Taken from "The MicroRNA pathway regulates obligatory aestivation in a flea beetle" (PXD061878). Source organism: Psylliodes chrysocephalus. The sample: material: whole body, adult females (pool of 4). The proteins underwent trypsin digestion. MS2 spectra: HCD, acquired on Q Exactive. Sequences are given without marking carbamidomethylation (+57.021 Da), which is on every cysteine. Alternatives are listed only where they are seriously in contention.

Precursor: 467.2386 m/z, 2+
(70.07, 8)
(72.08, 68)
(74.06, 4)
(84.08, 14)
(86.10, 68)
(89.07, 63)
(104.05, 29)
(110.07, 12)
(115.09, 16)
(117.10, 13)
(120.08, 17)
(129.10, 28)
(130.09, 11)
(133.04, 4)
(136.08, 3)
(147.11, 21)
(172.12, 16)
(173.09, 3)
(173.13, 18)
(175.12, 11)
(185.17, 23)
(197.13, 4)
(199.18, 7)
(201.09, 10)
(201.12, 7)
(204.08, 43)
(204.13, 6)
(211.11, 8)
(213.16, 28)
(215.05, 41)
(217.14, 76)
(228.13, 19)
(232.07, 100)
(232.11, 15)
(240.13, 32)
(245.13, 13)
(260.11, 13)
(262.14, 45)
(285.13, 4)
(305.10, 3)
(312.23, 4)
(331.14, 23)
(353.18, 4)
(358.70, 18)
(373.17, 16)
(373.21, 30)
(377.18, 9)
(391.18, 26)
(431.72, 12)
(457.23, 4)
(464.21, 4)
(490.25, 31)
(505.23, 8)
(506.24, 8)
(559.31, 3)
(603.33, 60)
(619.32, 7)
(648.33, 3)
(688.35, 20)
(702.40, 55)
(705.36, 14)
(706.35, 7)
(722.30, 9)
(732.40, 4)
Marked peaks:
* 72.08 = immonium V
* 84.08 = immonium K-NH3
* 86.10 = immonium L/I
* 129.10 = y1-H2O
* 130.09 = y1-NH3
* 133.04 = immonium C(cam)
* 147.11 = y1
* 185.17 = int VL-CO
* 204.08 = a2
* 213.16 = int VL
* 232.07 = b2
* 232.11 = int CV-CO
* 260.11 = int CV
* 262.14 = y2
* 312.23 = int VLV
* 331.14 = b3
* 391.18 = y3
* 431.72 = y7++
* 457.23 = int LVED
* 490.25 = y4
* 603.33 = y5
* 702.40 = y6
Suggested sequence: ACVLVEDK
Confidence: secure
Next best: nothing close
Theoretical neutral mass: 932.4637 Da | Cleavages seen: 7 of 7 | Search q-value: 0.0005 | From protein: glutamate dehydrogenase [NAD(P)(+)] (PSYICH_LOCUS13718, A0A9P0D849) | Taxon: Psylliodes chrysocephalus | Measured neutral mass: 932.463 Da | Residues whose order the peaks leave open: none